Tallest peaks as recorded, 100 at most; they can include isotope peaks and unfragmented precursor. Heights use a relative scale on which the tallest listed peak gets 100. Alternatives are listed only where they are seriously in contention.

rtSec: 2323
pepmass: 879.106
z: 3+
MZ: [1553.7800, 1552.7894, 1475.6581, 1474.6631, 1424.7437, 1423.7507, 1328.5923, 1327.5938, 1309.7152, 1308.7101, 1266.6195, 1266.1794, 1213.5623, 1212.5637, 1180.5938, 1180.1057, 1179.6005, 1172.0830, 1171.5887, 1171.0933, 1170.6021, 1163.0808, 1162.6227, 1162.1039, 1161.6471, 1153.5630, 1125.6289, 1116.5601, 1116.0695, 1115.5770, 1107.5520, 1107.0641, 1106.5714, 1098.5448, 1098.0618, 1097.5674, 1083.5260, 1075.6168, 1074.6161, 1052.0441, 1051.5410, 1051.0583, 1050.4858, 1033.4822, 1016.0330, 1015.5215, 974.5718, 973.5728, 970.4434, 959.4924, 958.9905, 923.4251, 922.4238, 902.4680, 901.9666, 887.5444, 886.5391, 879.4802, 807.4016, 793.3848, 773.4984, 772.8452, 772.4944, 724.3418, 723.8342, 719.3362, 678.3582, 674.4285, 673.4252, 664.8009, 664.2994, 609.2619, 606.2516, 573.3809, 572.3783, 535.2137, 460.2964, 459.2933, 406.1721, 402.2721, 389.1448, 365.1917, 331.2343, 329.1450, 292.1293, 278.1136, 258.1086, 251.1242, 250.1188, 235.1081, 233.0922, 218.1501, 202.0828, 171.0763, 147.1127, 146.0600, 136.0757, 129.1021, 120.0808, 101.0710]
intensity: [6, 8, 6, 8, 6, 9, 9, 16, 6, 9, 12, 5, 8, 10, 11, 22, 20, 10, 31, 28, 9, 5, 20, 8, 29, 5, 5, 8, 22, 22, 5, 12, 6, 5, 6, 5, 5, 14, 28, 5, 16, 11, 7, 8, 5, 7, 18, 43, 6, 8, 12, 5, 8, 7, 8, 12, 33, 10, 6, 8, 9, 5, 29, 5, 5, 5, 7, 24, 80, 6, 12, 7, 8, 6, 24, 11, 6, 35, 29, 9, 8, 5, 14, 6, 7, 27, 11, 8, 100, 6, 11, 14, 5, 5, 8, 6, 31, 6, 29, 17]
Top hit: NYQEAINHLEDFSTSNVTLGALAK (confidence 99%)
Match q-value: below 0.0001
Observed mass: 2634.296 Da
Residues the ladder does not order: N1-Y2
Annotation: 101.0710 = immonium Q, 120.0808 = immonium F, 129.1021 = y1-H2O, 136.0757 = immonium Y, 147.1127 = y1, 202.0828 = int SN, 218.1501 = y2, 235.1081 = int FS, 250.1188 = a2, 251.1242 = a2 M+1, 258.1086 = int QE, 278.1136 = b2, 292.1293 = int YQ, 329.1450 = int QEA, 331.2343 = y3, 365.1917 = int INH, 389.1448 = b3-NH3, 402.2721 = y4, 406.1721 = b3, 459.2933 = y5, 460.2964 = y5 M+1, 535.2137 = b4, 572.3783 = y6, 573.3809 = y6 M+1, 606.2516 = b5, 664.2994 = b11²⁺, 664.8009 = b11²⁺ M+1, 673.4252 = y7, 674.4285 = y7 M+1, 719.3362 = b6, 772.4944 = y8, 772.8452 = b13-NH3²⁺, 773.4984 = y8 M+1, 886.5391 = y9, 887.5444 = y9 M+1, 901.9666 = y17²⁺, 902.4680 = y17²⁺ M+1, 958.9905 = y18²⁺, 959.4924 = y18²⁺ M+1, 970.4434 = b8, 973.5728 = y10, 974.5718 = y10 M+1, 1051.0583 = y20²⁺, 1074.6161 = y11, 1075.6168 = y11 M+1, 1083.5260 = b9, 1106.5714 = y21-H2O²⁺, 1107.0641 = y21-NH3²⁺, 1115.5770 = y21²⁺, 1116.0695 = y21²⁺ M+1, 1161.6471 = y12, 1170.6021 = y22-H2O²⁺, 1171.0933 = y22-NH3²⁺, 1171.5887 = y22-NH3²⁺ M+1, 1172.0830 = y22-NH3²⁺ M+2, 1179.6005 = y22²⁺, 1180.1057 = y22²⁺ M+1, 1212.5637 = b10, 1213.5623 = b10 M+1, 1308.7101 = y13, 1309.7152 = y13 M+1, 1327.5938 = b11, 1328.5923 = b11 M+1, 1423.7507 = y14, 1424.7437 = y14 M+1, 1474.6631 = b12, 1475.6581 = b12 M+1, 1552.7894 = y15, 1553.7800 = y15 M+1

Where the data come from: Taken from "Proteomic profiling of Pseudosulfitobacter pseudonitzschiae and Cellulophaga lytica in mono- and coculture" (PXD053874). Species in the dataset: Cellulophaga lytica and Pseudosulfitobacter pseudonitzschiae. Proteins were subjected to digestion with trypsin. Instrument: Orbitrap Exploris 480, HCD.